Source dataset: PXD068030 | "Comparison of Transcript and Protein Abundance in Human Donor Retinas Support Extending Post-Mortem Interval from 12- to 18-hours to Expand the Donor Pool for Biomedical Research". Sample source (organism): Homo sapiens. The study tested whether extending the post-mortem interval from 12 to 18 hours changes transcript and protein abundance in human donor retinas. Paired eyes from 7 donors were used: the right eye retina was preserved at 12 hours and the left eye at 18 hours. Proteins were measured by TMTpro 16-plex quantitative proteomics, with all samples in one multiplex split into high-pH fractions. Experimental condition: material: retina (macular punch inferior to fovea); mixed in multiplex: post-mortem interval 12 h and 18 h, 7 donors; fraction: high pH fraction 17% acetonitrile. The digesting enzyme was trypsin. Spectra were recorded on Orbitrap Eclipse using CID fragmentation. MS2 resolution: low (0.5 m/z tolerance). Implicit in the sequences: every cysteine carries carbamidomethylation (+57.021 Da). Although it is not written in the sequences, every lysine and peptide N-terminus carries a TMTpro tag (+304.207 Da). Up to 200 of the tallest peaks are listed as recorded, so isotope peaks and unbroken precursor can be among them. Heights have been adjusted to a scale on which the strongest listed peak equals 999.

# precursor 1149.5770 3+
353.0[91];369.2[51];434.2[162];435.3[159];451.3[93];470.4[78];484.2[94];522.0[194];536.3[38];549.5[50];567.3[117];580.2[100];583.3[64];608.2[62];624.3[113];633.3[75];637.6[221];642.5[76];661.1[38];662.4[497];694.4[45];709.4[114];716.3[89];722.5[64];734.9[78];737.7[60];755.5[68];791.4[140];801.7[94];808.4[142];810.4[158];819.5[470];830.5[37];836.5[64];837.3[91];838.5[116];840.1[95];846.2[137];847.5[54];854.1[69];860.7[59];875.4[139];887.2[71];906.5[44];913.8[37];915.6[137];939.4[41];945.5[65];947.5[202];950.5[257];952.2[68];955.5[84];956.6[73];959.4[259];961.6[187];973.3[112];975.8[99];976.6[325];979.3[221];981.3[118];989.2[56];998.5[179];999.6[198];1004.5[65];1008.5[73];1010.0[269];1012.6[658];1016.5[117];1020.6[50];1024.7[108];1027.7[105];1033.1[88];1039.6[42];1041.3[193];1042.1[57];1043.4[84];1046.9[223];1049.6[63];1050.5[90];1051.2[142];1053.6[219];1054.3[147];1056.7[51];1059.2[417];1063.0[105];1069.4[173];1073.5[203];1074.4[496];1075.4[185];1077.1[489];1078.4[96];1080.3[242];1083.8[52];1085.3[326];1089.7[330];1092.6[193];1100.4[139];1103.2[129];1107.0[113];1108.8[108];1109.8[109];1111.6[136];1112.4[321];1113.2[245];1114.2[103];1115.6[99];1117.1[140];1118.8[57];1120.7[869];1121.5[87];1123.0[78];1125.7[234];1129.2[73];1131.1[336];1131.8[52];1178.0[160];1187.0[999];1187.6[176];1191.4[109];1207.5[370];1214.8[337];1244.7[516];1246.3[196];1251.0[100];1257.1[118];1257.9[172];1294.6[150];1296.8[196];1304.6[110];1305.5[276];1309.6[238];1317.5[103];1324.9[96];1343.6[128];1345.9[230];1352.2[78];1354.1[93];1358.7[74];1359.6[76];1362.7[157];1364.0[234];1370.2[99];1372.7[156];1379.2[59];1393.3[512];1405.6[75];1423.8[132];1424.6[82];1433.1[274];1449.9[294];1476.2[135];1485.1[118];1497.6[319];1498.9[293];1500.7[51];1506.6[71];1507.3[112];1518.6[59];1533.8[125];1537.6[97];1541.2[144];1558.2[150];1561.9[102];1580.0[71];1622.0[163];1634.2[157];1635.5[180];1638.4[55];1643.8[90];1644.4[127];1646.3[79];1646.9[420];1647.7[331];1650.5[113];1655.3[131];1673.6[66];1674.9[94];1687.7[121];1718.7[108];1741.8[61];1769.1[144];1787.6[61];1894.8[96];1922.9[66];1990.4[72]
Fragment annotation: 451.3 y_1 +K | 580.2 y_2 +E | 837.3 y_5 +EAG | 952.2 y_6 +D | 1039.6 y_7 +S | 1207.5 y_9 +PA | 1294.6 y_10 +S | 1043.4 y_14++ | 1187.0 y_17++ +GET | 1244.7 y_18++ +N[+0.9840] | 1393.3 y_21++ +PAE | 1449.9 y_22++ +L | 1507.3 y_23++ +D | 662.4 b_3 +EDL | 830.5 b_5 +PA | 959.4 b_6 +E | 1074.4 b_7 +N[+0.9840] | 1894.8 b_12 | 1012.6 b_13++ +E | 1077.1 b_14++ +E | 1120.7 b_15++ +S | 1305.5 b_19++ | 1370.2 b_20++ +E | 1343.6 b_10-H2O | 434.2 b_1 or y_1-NH3 | 1075.4 b_7 13C
Call: EDLPAEN[+0.9840]GETKTEESPASDEAGEK [probable]
Modified residues: deamidation on N7 | Chemical formula: C126[13C]21H235N29[15N]6O58 | Calculated mass: 3445.7042 Da | Share of listed intensity explained: 27% | Bond coverage: 17 of 23 | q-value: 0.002 | Species: Homo sapiens | Precursor neutral mass: 3445.709 Da